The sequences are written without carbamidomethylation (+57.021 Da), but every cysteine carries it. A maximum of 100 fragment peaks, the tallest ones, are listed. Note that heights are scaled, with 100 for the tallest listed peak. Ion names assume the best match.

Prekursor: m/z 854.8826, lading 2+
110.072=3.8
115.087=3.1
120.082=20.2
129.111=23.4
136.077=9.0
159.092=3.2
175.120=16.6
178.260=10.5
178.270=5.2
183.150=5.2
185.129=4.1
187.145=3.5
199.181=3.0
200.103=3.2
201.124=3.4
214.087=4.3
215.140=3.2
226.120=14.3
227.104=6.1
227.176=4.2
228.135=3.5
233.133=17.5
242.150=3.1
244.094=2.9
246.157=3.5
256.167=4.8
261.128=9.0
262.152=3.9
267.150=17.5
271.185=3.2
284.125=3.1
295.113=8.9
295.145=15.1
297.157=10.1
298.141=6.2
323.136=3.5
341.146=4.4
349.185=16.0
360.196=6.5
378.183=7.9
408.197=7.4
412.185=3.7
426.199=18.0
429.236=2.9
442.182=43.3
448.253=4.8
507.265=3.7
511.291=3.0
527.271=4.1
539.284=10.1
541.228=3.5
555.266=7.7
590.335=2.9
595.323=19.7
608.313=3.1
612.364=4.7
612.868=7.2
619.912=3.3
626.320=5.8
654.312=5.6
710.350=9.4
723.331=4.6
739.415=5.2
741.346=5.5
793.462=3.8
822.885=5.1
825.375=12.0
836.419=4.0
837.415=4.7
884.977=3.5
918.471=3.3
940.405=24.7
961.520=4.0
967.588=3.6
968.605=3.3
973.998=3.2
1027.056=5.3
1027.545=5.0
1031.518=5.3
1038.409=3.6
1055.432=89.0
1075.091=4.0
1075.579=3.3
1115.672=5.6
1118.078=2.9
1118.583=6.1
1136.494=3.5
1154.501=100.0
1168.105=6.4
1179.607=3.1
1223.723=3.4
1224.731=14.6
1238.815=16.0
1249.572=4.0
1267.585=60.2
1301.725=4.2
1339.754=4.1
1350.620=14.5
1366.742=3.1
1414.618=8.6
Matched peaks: immonium F 120.082; y1 175.120; internal M[Oxidation]I-CO 233.133; internal M[Oxidation]I 261.128; y2 262.152; a2 267.150; internal FM[Oxidation] 295.113; b2 295.145; y3 349.185; internal M[Oxidation]IV 360.196; b3-CH4SO 378.183; internal FM[Oxidation]I 408.197; b3 442.182; y4 448.253; internal FM[Oxidation]IV 507.265; a4 527.271; b4 555.266; b5-CH4SO 590.335; y5 595.323; y6 710.350; p-CH4SO++ 822.885; y7 825.375; y8 940.405; y9-NH3 1038.409; y9 1055.432; y10-H2O 1136.494; y10 1154.501; y11-H2O 1249.572; y11 1267.585; y12-CH4SO 1350.620; y12 1414.618
Leading candidate: FFM[Oxidation]IVDDDDFVSSR - 99%
Calculated mass: 1707.7450 Da
Protein match: Galactosyltransferase protein (pssJ, Q2K5A4)
Protein positions: 107-120
Order not fixed by the main ion series: none

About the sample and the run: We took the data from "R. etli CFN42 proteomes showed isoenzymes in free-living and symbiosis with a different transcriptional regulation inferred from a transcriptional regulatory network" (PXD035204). Species: Rhizobium etli CFN 42. Sample conditions: strain: CFN42; material: bacteroids from root nodules; setting: symbiosis with Phaseolus vulgaris; time: 18 days post-inoculation. Proteolysis: trypsin. Tandem mass spectra were obtained on LTQ by means of HCD fragmentation.